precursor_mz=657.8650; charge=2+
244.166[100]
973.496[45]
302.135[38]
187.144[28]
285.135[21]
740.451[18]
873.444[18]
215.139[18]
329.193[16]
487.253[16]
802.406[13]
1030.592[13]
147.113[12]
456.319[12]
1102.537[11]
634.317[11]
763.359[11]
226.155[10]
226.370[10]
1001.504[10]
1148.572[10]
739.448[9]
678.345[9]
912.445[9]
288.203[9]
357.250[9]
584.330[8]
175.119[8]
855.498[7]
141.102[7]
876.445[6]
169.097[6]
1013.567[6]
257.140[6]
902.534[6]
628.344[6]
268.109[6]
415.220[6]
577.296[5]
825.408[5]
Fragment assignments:
y1 147.113
a2 257.140
b2 285.135
y10^2 584.330
y8 902.534
y9-17 1013.567
y9 1030.592
Matches:
1) FHQNQLLSSLK, 90%
Molecular formula: C59H95N17O17
Species: Homo sapiens
Precursor neutral mass: 1313.715 Da
Order not fixed by the main ion series: N4-L10

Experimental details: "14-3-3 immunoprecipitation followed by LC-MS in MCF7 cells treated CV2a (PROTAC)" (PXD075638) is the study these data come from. The biological source of the sample is Homo sapiens. Sample details: strain: MCF7; material: cells; extract: pan-14-3-3 immunoprecipitation. Digestion of the proteins employed trypsin. Note that the data were acquired on Orbitrap Exploris 480 with HCD fragmentation.